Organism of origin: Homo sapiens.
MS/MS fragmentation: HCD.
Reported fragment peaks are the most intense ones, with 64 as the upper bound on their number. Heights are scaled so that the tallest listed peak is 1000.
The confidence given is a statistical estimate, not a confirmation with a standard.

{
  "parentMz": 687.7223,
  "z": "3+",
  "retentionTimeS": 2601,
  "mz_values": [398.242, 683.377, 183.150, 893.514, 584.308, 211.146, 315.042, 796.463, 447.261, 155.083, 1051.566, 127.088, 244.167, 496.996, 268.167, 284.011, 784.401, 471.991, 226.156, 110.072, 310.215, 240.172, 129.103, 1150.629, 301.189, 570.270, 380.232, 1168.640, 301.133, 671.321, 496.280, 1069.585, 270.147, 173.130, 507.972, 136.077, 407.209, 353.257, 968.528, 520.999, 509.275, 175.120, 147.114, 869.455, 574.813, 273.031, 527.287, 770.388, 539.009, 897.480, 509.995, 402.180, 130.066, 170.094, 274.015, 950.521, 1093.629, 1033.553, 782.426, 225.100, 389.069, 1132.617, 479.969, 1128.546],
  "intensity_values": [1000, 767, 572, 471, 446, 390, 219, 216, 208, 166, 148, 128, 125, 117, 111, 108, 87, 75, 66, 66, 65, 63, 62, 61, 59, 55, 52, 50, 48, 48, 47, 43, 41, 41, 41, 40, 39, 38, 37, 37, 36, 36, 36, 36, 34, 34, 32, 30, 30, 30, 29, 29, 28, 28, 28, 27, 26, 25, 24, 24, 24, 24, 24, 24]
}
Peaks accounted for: {"147.114": "y1", "244.167": "y2", "301.189": "y3", "398.242": "y4", "527.287": "y5", "584.308": "y6", "683.377": "y7", "796.463": "y8", "893.514": "y9", "447.261": "y9(2+)", "1093.629": "y11", "155.083": "b2", "268.167": "b3", "782.426": "b7", "869.455": "b8", "968.528": "b9", "1069.585": "b10", "1168.640": "b11", "129.103": "y1-H2O", "226.156": "y2-H2O", "380.232": "y4-H2O", "509.275": "y5-H2O", "950.521": "b9-H2O", "1051.566": "b10-H2O", "1150.629": "b11-H2O", "127.088": "a2", "240.172": "a3", "183.150": "internal PI-CO", "211.146": "internal PI", "225.100": "internal HS", "301.133": "internal YH", "310.215": "internal VPL", "402.180": "internal TYH", "496.280": "internal PLVGE", "110.072": "Imm-H", "136.077": "Imm-Y"}
Call: GPIITYHSVTVPLVGEPGPK (secure)
Chemical formula: C96H153N23O27
Calculated mass: 2060.1306 Da
Error: +7.0 ppm
Taxon: Homo sapiens
Stretches of unproven order: G1-P2, I4-H7